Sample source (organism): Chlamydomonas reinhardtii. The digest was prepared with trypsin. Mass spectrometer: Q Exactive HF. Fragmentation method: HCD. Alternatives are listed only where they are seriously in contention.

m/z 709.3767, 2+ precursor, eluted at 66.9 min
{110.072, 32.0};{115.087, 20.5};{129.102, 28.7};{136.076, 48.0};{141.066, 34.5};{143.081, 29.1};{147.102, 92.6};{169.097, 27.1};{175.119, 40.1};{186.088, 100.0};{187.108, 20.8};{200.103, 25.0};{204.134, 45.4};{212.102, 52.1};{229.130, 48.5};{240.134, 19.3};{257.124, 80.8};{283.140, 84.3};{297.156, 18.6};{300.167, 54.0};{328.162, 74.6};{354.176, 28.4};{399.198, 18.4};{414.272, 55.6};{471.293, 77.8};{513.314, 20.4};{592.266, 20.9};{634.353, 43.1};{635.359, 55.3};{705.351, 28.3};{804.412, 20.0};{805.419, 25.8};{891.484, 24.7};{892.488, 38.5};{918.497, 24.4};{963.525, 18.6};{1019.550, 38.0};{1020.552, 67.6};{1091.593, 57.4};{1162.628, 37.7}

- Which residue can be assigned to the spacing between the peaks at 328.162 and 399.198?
  Difference 71.036, in line with alanine (A) (residue mass 71.037).

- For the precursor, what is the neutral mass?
  1416.739 Da [(m/z − 1.00728) × 2].

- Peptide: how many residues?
  17 amino acid residues.

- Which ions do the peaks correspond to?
  204.134 -> y_2, 414.272 -> y_4, 471.293 -> y_5, 634.353 -> y_6, 891.484 -> y_9, 1019.550 -> y_11, 186.088 -> b_3, 257.124 -> b_4, 328.162 -> b_5, 399.198 -> b_6, 129.102 -> y_1-H2O, 187.108 -> y_2-NH3, 229.130 -> a_4, 300.167 -> a_5, 200.103 -> internal GAA, 136.076 -> immonium Y

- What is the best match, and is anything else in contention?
  GGAAAAGAGSIYGPLGK - almost certain

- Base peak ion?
  m/z 186.088 is identified as b_3, representing the first 3 residues (GGA), charge 1+.

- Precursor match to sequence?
  From the calculated m/z, 709.3753, an error of +1.9 ppm follows.